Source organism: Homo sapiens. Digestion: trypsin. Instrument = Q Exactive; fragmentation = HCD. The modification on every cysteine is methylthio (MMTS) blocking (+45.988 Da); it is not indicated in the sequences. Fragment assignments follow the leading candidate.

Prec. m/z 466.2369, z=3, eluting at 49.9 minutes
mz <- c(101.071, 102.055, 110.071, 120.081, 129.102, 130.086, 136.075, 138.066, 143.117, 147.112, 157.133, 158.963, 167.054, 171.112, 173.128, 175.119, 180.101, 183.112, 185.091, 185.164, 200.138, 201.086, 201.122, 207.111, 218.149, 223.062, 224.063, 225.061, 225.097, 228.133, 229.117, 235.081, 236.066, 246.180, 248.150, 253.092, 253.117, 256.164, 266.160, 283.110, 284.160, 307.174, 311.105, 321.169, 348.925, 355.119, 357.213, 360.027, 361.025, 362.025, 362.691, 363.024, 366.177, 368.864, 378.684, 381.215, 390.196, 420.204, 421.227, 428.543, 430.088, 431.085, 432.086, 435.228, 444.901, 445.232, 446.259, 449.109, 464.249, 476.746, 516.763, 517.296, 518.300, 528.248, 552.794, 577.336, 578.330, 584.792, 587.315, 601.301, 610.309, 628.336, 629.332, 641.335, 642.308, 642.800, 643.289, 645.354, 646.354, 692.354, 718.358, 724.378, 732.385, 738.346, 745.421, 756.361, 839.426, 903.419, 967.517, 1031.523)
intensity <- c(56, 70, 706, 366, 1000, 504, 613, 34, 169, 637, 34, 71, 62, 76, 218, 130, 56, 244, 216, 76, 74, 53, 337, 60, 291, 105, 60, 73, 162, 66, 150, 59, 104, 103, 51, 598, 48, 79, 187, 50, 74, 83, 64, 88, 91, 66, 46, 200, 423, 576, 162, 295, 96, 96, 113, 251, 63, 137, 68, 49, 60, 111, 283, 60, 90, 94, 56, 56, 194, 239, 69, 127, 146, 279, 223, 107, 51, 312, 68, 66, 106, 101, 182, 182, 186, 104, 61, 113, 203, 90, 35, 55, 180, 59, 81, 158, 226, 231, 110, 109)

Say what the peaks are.
- 110.07: immonium H
- 120.08: immonium F
- 129.10: y1-H2O
- 130.09: y1-NH3
- 136.08: immonium Y
- 147.11: y1
- 200.14: y2-H2O
- 201.12: a2
- 218.15: y2
- 229.12: b2
- 321.17: b5++
- 366.18: b3
- 378.68: b6++
- 381.22: y3
- 390.20: y9+++
- 428.54: y10+++
- 435.23: b7++
- 444.90: p-CH4SO+++
- 445.23: p-CH4SO+++ isotope
- 464.25: y4-CH4SO
- 528.25: y4
- 552.79: y9-CH4SO++
- 577.34: y5-CH4SO
- 584.79: y9++
- 610.31: y10-CH4SO++
- 641.34: b5
- 642.31: y10++
- 692.35: y6-CH4SO
- 738.35: b6-H2O
- 756.36: b6
- 839.43: y7-CH4SO
- 903.42: y7
- 967.52: y8-CH4SO
- 1031.52: y8

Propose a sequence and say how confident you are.
1. LDHKFDLM(ox)YAK (confidence 0.99)